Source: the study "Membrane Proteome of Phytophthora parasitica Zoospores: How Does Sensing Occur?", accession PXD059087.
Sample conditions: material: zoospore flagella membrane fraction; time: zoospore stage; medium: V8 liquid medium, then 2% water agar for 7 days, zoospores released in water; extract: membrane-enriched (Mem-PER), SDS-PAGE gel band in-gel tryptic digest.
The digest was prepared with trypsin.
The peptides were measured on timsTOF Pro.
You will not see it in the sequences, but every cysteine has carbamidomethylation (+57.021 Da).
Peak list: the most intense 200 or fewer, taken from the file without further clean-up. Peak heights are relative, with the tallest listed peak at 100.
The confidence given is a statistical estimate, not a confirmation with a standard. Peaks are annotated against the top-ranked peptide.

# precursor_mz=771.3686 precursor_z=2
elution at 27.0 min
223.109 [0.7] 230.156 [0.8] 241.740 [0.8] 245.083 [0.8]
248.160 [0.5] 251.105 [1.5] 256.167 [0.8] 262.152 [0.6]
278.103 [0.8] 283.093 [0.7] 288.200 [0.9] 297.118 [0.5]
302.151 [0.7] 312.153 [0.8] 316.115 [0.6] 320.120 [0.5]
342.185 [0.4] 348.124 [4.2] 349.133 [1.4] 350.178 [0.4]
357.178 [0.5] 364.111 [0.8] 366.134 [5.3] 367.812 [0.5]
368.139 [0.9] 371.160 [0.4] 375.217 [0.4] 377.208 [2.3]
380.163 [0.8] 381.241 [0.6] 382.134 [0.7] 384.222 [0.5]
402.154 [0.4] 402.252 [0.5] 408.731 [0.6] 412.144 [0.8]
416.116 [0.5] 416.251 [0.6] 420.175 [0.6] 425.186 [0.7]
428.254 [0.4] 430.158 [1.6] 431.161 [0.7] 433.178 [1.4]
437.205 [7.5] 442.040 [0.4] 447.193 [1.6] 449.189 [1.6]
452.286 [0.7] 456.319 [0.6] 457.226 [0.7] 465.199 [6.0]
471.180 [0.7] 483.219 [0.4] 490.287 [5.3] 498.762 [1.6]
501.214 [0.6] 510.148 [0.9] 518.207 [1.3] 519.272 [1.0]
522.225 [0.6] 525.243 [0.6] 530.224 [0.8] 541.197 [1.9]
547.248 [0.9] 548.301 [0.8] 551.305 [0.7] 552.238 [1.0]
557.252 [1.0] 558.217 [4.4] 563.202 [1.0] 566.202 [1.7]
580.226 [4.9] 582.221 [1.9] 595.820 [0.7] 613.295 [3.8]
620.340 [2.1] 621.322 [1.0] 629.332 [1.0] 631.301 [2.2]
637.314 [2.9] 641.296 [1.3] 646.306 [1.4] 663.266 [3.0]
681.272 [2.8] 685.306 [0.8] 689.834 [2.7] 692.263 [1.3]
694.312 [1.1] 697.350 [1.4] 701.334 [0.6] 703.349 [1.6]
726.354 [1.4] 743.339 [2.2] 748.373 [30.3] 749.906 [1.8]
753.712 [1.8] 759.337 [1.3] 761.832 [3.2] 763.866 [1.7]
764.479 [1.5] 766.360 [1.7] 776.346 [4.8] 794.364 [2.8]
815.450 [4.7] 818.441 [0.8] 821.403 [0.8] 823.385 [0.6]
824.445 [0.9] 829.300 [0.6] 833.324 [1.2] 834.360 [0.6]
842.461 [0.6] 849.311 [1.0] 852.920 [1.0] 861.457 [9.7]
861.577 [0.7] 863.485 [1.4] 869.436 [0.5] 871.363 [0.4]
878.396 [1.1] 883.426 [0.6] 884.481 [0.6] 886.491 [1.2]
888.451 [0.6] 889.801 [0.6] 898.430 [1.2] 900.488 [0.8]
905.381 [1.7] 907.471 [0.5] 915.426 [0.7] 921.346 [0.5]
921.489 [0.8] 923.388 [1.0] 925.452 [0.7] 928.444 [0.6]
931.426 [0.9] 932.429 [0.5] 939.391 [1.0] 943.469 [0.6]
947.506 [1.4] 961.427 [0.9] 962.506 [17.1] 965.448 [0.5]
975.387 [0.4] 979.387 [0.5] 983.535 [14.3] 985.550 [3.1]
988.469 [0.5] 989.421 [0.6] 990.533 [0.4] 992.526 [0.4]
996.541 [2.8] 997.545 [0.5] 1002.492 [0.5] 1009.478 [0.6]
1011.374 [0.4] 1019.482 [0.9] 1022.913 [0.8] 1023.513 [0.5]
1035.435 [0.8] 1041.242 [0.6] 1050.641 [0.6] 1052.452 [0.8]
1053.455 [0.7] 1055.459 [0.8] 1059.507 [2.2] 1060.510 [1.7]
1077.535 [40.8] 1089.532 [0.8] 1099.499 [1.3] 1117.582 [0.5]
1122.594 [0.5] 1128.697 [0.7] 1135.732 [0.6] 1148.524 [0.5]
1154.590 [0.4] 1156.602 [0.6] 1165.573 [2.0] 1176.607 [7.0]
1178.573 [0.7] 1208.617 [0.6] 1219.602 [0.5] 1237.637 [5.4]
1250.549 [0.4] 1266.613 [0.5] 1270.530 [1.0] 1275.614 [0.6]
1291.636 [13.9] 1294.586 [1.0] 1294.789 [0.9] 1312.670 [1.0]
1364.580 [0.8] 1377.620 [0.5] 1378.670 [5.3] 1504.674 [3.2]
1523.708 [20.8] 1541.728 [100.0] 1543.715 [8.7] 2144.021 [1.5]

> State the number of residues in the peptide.
The peptide is 13 residues long.

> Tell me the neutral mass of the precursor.
Taking the proton mass 1.00728 off the m/z and then multiplying by 2 gives 1540.723 Da.

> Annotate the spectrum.
y2	248.16
y3	377.21
y4	490.29
y6	748.37
y7	861.46
y8	962.51
y9	1077.54
y10	1176.61
y11	1291.64
y11++	646.31
y12	1378.67
y12++	689.83
b2	251.11
b3	366.13
b4	465.20
b5	580.23
b6	681.27
b7	794.36
b8	923.39
b9	1052.45
b11	1294.59
y9-H2O	1059.51
y11-H2O++	637.31
b3-H2O	348.12
b4-H2O	447.19
b6-H2O	663.27
b7-H2O	776.35
b8-H2O	905.38
b12-H2O	1377.62
a2	223.11
a4	437.21
a7	766.36
precursor	1541.73
b9 isotope	1053.46
y9-H2O isotope	1060.51

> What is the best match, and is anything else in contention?
#1 YSDVDTIEEIETK [99%]

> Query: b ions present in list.
b2, b3, b4, b5, b6, b7, b8, b9 and b11.

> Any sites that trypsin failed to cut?
No site was missed.

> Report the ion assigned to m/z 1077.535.
m/z 1077.535 is assigned as y9, that is, the last 9 residues (DTIEEIETK), charge 1+.